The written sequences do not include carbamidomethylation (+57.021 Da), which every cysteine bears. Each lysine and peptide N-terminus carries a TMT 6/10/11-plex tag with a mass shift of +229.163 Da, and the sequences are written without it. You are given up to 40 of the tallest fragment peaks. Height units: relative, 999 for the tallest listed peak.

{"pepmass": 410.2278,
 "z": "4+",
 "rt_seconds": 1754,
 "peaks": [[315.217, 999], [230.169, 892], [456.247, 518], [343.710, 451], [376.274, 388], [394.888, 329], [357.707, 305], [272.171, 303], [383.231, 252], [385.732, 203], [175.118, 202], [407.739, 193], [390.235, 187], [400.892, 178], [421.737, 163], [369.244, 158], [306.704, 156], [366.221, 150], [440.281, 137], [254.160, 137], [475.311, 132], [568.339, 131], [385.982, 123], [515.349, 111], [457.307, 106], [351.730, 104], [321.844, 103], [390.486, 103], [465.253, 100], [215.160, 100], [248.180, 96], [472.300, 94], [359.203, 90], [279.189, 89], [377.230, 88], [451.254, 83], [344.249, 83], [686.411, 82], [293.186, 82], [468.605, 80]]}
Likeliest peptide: RAQEQS[+79.9663]PRK
Match probability: 0.99
Monoisotopic mass: 1636.8816 Da
Precursor error: +0.3 ppm
Taxon: Homo sapiens
Order taken from the database: R1-A2, P7-R8
Fragment annotation: [(315.217, "y3²⁺"), (230.169, "whole tag"), (456.247, "b6-H3PO4²⁺"), (376.274, "y1"), (357.707, "b4²⁺"), (385.732, "p-H3PO4⁴⁺"), (421.737, "b5²⁺"), (306.704, "y3-NH3²⁺"), (440.281, "b2-NH3"), (568.339, "b3-NH3"), (385.982, "p-H3PO4⁴⁺ iso1"), (515.349, "y2-NH3"), (457.307, "b2"), (293.186, "b3²⁺")]

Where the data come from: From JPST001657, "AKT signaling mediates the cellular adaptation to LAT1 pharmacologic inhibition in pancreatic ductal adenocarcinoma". The sample was sourced from Homo sapiens. The digest was prepared with trypsin. Spectra were acquired on Q Exactive.